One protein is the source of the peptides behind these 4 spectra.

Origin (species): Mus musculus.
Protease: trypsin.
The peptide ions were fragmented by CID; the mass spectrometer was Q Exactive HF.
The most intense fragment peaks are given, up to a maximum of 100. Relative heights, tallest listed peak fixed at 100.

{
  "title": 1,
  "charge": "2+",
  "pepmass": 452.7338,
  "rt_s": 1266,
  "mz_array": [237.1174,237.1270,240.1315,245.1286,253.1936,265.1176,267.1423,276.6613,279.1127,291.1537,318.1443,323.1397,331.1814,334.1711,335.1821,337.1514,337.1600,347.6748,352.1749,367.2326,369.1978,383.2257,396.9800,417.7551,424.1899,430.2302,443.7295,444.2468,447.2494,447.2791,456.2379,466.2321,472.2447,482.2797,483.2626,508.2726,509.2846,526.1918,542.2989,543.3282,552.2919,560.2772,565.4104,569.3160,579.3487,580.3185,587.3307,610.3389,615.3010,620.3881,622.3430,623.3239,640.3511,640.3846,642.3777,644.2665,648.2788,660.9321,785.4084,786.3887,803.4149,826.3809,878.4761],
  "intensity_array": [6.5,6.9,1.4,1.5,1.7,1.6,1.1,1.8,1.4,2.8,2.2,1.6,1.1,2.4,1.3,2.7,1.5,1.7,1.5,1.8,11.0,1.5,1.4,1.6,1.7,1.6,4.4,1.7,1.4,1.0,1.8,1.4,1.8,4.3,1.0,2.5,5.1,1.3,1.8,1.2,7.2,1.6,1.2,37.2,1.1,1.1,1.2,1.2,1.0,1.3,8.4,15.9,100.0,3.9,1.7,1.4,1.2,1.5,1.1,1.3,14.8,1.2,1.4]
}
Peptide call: TYASLHGR
Assignment confidence: 0.99
Ion assignments:
265.1176  b2
318.1443  b3-18
352.1749  y3-17
369.1978  y3
443.7295  parent-18^2+
482.2797  y4
552.2919  y5-17
569.3160  y5
622.3430  y6-18
623.3239  y6-17
640.3511  y6
785.4084  y7-18
786.3887  y7-17
803.4149  y7

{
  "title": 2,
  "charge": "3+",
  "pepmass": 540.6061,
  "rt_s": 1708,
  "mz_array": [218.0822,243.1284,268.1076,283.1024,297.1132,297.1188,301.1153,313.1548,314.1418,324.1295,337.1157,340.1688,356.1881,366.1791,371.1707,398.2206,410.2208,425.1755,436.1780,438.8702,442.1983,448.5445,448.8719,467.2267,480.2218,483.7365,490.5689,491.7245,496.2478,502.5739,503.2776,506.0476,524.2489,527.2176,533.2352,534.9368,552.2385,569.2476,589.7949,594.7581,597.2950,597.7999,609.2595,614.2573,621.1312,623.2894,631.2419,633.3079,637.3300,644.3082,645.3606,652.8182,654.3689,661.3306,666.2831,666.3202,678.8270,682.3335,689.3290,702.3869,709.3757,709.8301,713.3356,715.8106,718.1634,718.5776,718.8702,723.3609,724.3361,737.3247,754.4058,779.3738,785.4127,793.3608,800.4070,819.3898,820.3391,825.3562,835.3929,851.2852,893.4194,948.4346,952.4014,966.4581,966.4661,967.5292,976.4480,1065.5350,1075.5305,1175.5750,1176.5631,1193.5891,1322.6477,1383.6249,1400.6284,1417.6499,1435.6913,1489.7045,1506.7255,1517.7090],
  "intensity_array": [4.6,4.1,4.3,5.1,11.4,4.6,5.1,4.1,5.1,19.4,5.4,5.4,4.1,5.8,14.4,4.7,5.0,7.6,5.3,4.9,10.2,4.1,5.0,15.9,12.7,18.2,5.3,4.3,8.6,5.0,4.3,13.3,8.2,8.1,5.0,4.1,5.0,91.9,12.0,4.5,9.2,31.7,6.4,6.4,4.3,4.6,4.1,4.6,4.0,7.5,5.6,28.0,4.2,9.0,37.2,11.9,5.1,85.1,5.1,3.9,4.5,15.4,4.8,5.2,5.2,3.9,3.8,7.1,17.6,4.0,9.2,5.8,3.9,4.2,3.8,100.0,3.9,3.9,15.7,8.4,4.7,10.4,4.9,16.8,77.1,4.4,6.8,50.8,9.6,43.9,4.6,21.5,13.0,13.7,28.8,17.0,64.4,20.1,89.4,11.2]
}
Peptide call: LANQQVFHISC[Carbamidomethyl]FR
Assignment confidence: 0.99
Ion assignments:
371.1707  int(NQQ)
398.2206  int(FHI)
483.7365  y7^2+
534.9368  parent-17^3+
569.2476  y4
597.2950  y9^2+
637.3300  b6-17
652.8182  y10-17^2+
654.3689  b6
661.3306  y10^2+
682.3335  y5
709.8301  y11-17^2+
723.3609  b12^2+
819.3898  y6
948.4346  y7-18
966.4581  y7
1065.5350  y8
1175.5750  y9-18
1176.5631  y9-17
1193.5891  y9
1435.6913  y11
1489.7045  y12-17
1506.7255  y12

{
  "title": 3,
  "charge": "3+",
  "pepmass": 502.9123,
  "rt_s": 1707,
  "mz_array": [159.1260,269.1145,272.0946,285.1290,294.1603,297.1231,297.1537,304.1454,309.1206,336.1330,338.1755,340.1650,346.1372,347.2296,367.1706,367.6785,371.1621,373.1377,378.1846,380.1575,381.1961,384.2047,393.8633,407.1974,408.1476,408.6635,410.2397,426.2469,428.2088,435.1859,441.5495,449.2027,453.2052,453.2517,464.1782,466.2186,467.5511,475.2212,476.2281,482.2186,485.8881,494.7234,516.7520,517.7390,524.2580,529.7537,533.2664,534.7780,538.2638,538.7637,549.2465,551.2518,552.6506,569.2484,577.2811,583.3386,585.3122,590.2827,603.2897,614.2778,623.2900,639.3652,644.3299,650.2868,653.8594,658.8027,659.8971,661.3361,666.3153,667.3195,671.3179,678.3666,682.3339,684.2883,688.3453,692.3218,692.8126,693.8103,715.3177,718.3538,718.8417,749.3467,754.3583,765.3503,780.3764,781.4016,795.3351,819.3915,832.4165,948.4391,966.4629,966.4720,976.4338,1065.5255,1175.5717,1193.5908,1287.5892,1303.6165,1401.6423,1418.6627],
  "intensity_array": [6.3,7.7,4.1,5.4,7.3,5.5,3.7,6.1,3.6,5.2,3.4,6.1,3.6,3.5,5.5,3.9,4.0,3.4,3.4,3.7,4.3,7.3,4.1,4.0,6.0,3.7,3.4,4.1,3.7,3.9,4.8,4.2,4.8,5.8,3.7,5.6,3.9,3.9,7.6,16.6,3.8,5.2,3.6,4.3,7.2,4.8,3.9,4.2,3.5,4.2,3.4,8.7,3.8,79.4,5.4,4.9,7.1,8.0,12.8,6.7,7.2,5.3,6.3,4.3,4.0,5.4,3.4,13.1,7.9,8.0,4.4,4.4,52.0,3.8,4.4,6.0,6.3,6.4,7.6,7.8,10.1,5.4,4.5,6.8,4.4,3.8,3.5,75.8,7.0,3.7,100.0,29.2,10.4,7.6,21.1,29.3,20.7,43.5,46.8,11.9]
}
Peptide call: ANQQVFHISC[Carbamidomethyl]FR
Assignment confidence: 0.99
Ion assignments:
285.1290  y4^2+
297.1231  b3-17
384.2047  int(VFH)
475.2212  y7-17^2+
482.2186  y3
524.2580  y8-18^2+
533.2664  y8^2+
569.2484  y4
661.3361  y10^2+
671.3179  b6-17
682.3339  y5
688.3453  b6
718.3538  y11^2+
819.3915  y6
948.4391  y7-18
966.4629  y7
1065.5255  y8
1175.5717  y9-18
1193.5908  y9
1303.6165  y10-18
1418.6627  y11-17

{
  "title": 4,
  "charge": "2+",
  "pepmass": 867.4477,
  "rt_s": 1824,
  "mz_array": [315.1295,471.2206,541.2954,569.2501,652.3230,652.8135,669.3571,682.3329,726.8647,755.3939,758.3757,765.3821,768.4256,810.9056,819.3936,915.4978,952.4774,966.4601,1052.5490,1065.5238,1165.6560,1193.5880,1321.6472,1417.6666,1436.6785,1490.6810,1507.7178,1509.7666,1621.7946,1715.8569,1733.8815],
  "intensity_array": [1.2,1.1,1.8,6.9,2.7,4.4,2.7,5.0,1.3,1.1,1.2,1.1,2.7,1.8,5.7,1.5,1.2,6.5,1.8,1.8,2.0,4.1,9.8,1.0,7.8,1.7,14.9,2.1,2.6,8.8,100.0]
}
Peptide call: LLAN[Deamidated]QQVFHISC[Carbamidomethyl]FR
Assignment confidence: 0.98
Ion assignments:
315.1295  int(AN[Deamidated]Q)
471.2206  int(N[Deamidated]QQV)
541.2954  b5
569.2501  y4
652.3230  b6-17
652.8135  y10-17^2+
669.3571  b6
682.3329  y5
768.4256  b7
810.9056  y13^2+
819.3936  y6
915.4978  b8
966.4601  y7
1052.5490  b9
1065.5238  y8
1193.5880  y9
1321.6472  y10
1436.6785  y11
1490.6810  y12-17
1507.7178  y12
1733.8815  parent

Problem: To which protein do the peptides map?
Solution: LIM domain and actin-binding protein 1 (Lima1, Q9ERG0).

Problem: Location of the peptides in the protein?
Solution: LLANQQVFHISCFR (401-414), LANQQVFHISCFR (402-414), ANQQVFHISCFR (403-414), TYASLHGR (426-433).

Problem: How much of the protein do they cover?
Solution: Together they cover 22 out of 753 residues (3%).